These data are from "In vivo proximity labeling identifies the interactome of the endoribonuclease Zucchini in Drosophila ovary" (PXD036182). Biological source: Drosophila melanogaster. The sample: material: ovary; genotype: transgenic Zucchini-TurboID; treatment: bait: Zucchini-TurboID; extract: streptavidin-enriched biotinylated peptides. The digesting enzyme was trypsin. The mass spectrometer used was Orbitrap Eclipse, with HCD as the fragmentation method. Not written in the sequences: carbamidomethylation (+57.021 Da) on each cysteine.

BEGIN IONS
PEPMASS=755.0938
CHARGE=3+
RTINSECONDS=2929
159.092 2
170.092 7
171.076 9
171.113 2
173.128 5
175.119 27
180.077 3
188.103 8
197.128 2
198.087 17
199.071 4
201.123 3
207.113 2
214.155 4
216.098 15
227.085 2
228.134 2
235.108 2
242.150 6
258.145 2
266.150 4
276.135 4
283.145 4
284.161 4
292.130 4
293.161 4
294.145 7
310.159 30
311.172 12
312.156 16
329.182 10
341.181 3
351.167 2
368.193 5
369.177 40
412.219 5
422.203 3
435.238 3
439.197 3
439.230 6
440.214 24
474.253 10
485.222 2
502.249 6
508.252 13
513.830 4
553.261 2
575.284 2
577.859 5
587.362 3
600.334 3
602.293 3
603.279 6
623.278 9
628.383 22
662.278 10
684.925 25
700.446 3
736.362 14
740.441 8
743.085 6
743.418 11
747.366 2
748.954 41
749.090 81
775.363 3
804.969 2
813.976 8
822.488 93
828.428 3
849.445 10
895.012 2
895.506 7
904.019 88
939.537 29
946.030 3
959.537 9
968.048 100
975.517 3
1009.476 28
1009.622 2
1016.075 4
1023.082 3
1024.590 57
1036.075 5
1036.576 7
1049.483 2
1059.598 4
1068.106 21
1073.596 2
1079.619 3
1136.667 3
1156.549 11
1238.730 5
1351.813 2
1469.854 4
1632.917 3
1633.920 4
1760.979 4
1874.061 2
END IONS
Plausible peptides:
* QSLGAYFQLTQAVRLGNLKR 0.99
PTMs: none; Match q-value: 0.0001; Taxon: Drosophila melanogaster; Order not shown by the fragments: A12-R14, G16-K19
Marked peaks: 171.113 is int. LG, 173.128 is int. SL-CO, 175.119 is y1, 188.103 is a2, 198.087 is b2-H2O, 199.071 is b2-NH3, 201.123 is int. SL, 207.113 is int. AY-CO, 214.155 is int. QL-CO, 216.098 is b2, 228.134 is int. NL, 235.108 is int. AY, 242.150 is int. QL, 258.145 is int. SLG, 276.135 is int. FQ, 292.130 is int. GAY, 311.172 is b3-H2O, 312.156 is b3-NH3, 329.182 is b3, 368.193 is b4-H2O, 369.177 is b4-NH3, 439.197 is int. YFQ, 439.230 is b5-H2O, 440.214 is b5-NH3, 513.830 is y9++, 577.859 is y10++, 587.362 is y5, 602.293 is b6-H2O, 603.279 is b6-NH3, 628.383 is y11++, 684.925 is y12++, 700.446 is y6, 740.441 is y13-NH3++, 748.954 is y13++, 749.090 is parent-H2O+++, 813.976 is y14-NH3++, 822.488 is y14++, 895.012 is y15-H2O++, 895.506 is y15-NH3++, 904.019 is y15++, 939.537 is y16++, 959.537 is y17-NH3++, 968.048 is y17++, 1009.622 is y9-NH3, 1016.075 is y18-NH3++, 1024.590 is y18++, 1036.075 is b19-H2O++, 1036.576 is b19-NH3++, 1059.598 is y19-NH3++, 1068.106 is y19++, 1238.730 is y11-NH3, 1351.813 is y12-NH3